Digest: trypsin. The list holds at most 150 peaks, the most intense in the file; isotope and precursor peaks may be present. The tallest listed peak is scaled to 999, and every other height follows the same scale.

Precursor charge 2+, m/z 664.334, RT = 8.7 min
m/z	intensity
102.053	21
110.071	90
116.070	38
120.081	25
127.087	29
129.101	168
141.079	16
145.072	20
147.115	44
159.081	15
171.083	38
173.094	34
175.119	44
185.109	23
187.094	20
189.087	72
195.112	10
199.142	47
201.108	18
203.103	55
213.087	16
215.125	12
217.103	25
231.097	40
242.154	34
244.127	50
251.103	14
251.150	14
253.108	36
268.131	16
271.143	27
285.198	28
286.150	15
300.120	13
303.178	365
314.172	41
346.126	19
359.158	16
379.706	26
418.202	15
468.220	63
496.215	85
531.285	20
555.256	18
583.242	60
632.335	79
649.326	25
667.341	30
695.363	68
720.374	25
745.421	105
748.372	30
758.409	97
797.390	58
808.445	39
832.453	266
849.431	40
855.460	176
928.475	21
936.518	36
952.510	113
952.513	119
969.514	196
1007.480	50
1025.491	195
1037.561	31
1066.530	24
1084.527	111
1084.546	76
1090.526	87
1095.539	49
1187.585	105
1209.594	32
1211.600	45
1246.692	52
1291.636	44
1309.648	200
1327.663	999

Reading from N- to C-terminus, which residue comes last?
Arginine, symbol R.

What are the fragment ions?
175.119 [y1+], 303.178 [y2+], 418.202 [y3+], 531.285 [y4+], 632.335 [y5+], 745.421 [y6+], 832.453 [y7+], 969.514 [y8+], 1084.546 [y9+], 244.127 [b3+], 359.158 [b4+], 496.215 [b5+], 583.242 [b6+], 797.390 [b8+], 1025.491 [b10+], 286.150 [y2-NH3+], 1066.530 [y9-H2O+], 1007.480 [b10-H2O+], 468.220 [a5+], 555.256 [a6+], 1327.663 [precursor+], 110.071 [immonium H]

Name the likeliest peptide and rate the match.
SGVDHSLTLDQR (99%)

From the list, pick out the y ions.
y1, y2, y3, y4, y5, y6, y7, y8 and y9.

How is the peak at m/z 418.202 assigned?
Ion: y3+. m/z: 418.202. Corresponds to the last 3 residues (DQR), charge 1+.